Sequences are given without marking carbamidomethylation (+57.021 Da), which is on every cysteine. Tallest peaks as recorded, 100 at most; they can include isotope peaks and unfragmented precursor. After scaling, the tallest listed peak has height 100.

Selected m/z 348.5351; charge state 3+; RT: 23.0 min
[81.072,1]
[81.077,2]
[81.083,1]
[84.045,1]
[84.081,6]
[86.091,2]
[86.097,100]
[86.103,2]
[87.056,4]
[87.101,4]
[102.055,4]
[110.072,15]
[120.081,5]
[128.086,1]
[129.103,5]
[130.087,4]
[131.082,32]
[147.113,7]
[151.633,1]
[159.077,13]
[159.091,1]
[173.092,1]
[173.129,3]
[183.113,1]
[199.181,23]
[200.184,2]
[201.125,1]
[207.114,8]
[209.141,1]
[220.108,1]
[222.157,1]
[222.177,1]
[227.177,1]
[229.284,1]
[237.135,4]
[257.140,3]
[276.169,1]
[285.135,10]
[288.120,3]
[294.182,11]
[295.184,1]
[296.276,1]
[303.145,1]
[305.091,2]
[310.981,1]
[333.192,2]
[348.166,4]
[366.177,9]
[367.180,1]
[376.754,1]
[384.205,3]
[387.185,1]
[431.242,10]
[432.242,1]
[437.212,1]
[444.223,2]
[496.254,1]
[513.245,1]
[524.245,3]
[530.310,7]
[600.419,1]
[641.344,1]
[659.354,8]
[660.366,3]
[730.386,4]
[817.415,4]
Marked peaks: y1 +K 147.113; y2 +F 294.182; y3 +H 431.242; y4 +V 530.310; y5 +E 659.354; y6 +A 730.386; b2 +LI 227.177; y1-H2O 129.103; y1-NH3 130.087; y2-H2O 276.169; y5-H2O 641.344; a2 199.181; int(SA-CO) 131.082; int(SA) 159.077; int(IS-CO) 173.129; int(IS-H2O) 183.113; int(IS) 201.125; int(VH-CO) 209.141; int(VH) 237.135; int(HF-CO) 257.140; int(HF) 285.135; int(SAE) 288.120; int(EVH-H2O) 348.166; int(EVH) 366.177; int(VHF) 384.205; int(AEVH) 437.212; int(EVHF) 513.245; Imm-E-H2O 84.045; Imm-K-NH3 84.081; Imm-L/I 86.097; Imm-E 102.055; Imm-H 110.072; Imm-F 120.081; Imm-L/I M+1 87.101; a2 M+1 200.184; y2 M+1 295.184; int(EVH) M+1 367.180; y3 M+1 432.242
Top candidate: LISAEVHFK (99%)
Explained intensity: 86% | Backbone bonds with an ion: 7 of 8 | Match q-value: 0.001 | Protein's organism: Sordaria macrospora | Precursor neutral mass: 1042.583 Da | Cleavage: one end was not made by the enzyme | Order taken from the database: none

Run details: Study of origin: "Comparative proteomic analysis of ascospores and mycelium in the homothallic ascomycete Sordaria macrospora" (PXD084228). The sample was prepared from Sordaria macrospora. Sample details: genotype: wild type; medium: SWG medium. Digested with trypsin. Instrument: Q Exactive HF, HCD.